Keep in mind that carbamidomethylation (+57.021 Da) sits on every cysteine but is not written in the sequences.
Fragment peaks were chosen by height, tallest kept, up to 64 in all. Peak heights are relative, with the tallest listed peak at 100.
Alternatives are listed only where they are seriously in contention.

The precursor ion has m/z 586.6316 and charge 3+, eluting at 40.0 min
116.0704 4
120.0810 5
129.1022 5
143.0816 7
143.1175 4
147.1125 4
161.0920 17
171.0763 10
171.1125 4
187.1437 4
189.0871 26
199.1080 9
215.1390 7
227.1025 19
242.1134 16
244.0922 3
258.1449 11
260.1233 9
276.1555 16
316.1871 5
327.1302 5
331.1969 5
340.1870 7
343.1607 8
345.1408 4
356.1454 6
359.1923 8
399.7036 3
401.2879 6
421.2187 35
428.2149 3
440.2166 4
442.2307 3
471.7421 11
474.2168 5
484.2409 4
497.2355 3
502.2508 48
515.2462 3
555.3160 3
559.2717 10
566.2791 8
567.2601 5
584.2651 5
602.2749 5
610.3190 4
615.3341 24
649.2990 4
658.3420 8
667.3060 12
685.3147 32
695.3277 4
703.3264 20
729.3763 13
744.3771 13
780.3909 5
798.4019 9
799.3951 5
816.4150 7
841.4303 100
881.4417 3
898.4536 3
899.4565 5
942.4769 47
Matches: {"TSAVDQTITPELPEEK": 0.99}
PTMs: none
Elemental formula: C75H124N18O30
Calculated monoisotopic mass: 1756.8731 Da
Share of listed intensity explained: 83%
Cleavages seen: 13 of 15
Source protein: Odontogenic ameloblast-associated protein (ODAM, A1E959)
Residues: 255-270
Order not fixed by the main ion series: T1-S2, P13-E14
Ions assigned: y7+ 841.4303, y4+ 502.2508, y8+ 942.4769, y7++ 421.2187, b7-H2O+ 685.3147, b2+ 189.0871, y5+ 615.3341, b7+ 703.3264, internal PE 227.1025, a2+ 161.0920, b3-H2O+ 242.1134, y2+ 276.1555, y6+ 744.3771, y8++ 471.7421, y2-H2O+ 258.1449, b2-H2O+ 171.0763, b3+ 260.1233, b8-H2O+ 798.4019, internal TP 199.1080, internal VDQ 343.1607, b4+ 359.1923, internal PELPE 566.2791, internal TI 215.1390, internal PEL 340.1870, b8+ 816.4150, internal PEE 356.1454, internal TIT 316.1871, a4+ 331.1969, y1-H2O+ 129.1022, internal DQT-H2O 327.1302, b6+ 602.2749, b5+ 474.2168, b6-H2O+ 584.2651, internal DQT 345.1408, internal TI-CO 187.1437, internal PELPEE 695.3277, y1+ 147.1125, y4-H2O+ 484.2409, internal AV 171.1125, internal AV-CO 143.1175, internal DQ 244.0922

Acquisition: Material from Homo sapiens was analysed. Fragmentation by HCD.